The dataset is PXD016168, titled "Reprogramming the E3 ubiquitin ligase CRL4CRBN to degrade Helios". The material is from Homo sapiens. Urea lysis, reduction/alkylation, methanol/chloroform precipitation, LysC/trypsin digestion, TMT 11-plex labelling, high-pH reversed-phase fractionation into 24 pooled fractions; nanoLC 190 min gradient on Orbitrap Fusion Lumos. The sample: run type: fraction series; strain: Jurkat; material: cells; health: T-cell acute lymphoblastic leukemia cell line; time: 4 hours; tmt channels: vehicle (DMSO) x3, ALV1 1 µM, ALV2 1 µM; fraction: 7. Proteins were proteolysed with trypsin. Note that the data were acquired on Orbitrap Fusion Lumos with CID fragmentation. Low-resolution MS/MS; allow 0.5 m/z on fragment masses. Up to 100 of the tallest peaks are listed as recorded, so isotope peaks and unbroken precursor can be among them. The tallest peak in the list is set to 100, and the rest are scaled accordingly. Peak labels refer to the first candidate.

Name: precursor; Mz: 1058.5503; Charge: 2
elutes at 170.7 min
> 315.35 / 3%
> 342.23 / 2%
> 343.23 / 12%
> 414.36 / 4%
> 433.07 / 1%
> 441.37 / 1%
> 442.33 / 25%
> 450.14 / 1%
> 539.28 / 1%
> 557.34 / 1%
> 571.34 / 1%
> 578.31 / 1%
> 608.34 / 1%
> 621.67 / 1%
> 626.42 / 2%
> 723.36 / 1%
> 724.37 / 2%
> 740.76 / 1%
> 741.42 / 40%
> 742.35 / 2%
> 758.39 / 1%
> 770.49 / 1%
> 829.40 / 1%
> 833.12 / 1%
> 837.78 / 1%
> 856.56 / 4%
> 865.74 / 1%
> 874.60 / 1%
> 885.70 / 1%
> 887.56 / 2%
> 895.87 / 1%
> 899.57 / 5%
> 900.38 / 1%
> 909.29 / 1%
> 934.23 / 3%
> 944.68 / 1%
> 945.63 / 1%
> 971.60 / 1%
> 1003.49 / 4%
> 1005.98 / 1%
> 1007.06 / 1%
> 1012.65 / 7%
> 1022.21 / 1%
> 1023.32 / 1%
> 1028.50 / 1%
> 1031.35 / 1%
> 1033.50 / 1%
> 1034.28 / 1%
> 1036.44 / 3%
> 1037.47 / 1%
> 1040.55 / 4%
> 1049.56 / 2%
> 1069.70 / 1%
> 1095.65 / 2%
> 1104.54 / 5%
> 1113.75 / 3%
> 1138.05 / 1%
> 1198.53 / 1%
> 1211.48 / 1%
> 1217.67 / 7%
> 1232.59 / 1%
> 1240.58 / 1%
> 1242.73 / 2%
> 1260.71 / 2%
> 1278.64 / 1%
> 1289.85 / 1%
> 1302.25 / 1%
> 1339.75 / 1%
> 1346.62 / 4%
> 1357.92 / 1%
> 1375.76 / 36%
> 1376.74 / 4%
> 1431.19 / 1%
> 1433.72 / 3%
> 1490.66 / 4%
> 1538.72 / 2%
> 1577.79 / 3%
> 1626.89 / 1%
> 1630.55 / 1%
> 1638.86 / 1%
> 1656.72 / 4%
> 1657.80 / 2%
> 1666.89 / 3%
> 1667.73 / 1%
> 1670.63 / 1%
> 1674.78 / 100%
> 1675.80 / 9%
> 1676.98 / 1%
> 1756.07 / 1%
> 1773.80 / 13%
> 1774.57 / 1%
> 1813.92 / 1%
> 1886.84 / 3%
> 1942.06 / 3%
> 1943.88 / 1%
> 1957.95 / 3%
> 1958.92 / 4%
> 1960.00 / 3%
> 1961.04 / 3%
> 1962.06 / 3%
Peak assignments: y5 741.42, y6 856.56, y7 1003.49, y8 1104.54, y9 1217.67, y10 1346.62, y11 1433.72, y12 1490.66, y13 1577.79, y14 1674.78, y15 1773.80, y15²⁺ 887.56, b1 343.23, b2 442.33, b7 899.57, b8 1012.65, b9 1113.75, b11 1375.76, b12 1538.72, b13 1666.89, b15 1942.06, y14-H2O 1656.72, b9-H2O 1095.65, a1 315.35, a2 414.36, p-H2O²⁺ 1049.56, y5 iso1 742.35, b7 iso1 900.38, b11 iso1 1376.74, b13 iso1 1667.73, y14 iso1 1675.80
Call: [+229.1629]-LVPSGSELTFDYQFQR (0.99)
Mods: a TMT 6/10/11-plex tag on the N-terminus; Explained intensity: 79%; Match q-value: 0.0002; Protein's organism: Homo sapiens; Observed mass: 2115.086 Da; Residues the ladder does not order: F14-Q15